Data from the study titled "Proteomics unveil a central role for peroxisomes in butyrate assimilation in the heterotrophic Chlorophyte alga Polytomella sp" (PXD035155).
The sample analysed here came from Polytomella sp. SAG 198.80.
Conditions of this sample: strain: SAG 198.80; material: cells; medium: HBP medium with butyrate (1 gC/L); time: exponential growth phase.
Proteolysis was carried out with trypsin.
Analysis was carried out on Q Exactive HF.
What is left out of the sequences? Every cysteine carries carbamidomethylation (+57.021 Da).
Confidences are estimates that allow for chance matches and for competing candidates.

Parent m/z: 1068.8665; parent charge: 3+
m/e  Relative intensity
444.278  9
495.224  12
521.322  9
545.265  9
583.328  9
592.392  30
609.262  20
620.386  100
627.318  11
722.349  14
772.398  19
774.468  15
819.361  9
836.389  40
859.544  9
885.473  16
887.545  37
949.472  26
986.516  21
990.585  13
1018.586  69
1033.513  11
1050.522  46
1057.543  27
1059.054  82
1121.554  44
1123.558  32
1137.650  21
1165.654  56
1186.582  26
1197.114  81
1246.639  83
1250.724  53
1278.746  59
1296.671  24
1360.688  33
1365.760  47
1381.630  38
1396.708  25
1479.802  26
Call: RVPPAVPGIMFLSGGQSEMEATLNLNSM[Oxidation]NK, probability 99%
Theoretical neutral mass: 3203.5777 Da; Matched intensity: 62%; Bonds covered: 17 of 29; From protein: Fructose-bisphosphate aldolase (PPAR00522_LOCUS4779, A0A7S0USX9); Order taken from the database: R1-A5, P7-G8, Q16-E18, M19-E20, S27-K30
Interpreted peaks: b6 at 620.39, b10 at 1018.59, b12 at 1278.75, b11 at 1165.65, b13 at 1365.76, y9 at 1050.52, y10 at 1121.55, y7 at 836.39, y12 at 1381.63, b9 at 887.55, a6 at 592.39, y8 at 949.47, b15 at 1479.80, a11 at 1137.65, y5 at 609.26, y7-CH4SO at 772.40, y8-CH4SO at 885.47, b8 at 774.47, y6 at 722.35, a10 at 990.59, y4 at 495.22, y9-NH3 at 1033.51, y5-CH4SO at 545.27, b11++ at 583.33, a9 at 859.54, b5 at 521.32, b9++ at 444.28, y7-NH3 at 819.36